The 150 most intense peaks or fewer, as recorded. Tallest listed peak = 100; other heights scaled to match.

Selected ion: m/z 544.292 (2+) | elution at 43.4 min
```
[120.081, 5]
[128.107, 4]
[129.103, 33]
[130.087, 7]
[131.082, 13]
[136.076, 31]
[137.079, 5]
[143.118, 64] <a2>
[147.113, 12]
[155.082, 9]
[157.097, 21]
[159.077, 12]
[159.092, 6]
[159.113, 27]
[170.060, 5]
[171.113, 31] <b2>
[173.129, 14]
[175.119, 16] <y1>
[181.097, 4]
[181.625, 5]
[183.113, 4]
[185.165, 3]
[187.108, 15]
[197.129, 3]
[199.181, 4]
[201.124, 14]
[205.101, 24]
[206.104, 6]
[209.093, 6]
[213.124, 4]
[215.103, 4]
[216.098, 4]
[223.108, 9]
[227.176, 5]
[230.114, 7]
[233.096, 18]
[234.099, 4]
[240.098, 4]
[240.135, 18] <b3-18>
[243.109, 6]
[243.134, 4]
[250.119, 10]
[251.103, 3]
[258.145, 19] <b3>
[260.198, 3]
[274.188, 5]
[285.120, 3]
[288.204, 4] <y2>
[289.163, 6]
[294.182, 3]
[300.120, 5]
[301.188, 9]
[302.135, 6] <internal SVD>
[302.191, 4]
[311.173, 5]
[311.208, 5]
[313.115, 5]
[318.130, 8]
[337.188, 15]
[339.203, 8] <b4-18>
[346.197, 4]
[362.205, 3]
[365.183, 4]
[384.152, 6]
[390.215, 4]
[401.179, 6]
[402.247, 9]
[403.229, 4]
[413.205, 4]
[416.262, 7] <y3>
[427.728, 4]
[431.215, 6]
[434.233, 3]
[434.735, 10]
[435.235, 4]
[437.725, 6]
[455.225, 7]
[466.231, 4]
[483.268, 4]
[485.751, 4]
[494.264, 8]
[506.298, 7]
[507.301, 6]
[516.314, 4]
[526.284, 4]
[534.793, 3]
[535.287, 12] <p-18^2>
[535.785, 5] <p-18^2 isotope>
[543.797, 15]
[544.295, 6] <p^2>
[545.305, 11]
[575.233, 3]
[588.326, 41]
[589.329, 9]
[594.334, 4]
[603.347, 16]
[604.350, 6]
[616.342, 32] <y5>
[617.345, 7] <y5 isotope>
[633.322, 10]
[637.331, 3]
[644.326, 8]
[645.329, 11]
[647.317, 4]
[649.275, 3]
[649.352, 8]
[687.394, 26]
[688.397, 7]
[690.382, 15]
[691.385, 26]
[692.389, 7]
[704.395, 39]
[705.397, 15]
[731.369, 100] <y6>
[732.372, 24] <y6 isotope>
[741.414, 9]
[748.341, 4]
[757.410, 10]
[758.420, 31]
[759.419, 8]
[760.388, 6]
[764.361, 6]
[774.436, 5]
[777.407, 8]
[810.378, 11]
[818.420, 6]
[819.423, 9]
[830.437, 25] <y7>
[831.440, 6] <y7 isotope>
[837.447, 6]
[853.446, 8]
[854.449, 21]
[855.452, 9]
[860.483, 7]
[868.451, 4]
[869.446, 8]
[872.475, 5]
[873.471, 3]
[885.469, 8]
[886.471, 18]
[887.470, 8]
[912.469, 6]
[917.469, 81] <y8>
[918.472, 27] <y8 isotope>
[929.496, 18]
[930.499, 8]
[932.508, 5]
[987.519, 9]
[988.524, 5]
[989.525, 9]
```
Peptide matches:
  GISVDAEQIR (confident)
Mods: none
Matched intensity: 30%
Bond coverage: 7 of 9
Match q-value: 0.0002
Another precursor seems to contribute: VTQLDLDGPK, 2+, precursor 543.30. Ions: y1 147.113, b2 201.124, y3 301.188, y6 644.326, y7 757.410, y8 885.469

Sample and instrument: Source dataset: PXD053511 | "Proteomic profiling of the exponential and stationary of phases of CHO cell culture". Species of origin: Cricetulus griseus. Sample conditions: strain: CHO-K1GS (non-antibody producing); material: cell pellet; medium: CD FortiCHO with 4 mM L-glutamine; treatment: cycloheximide before harvest; dose: 100 µg/ml for 5 min; time: 96 h (exponential phase). Digest: trypsin. Instrument used: Orbitrap Eclipse. Fragmentation used: HCD.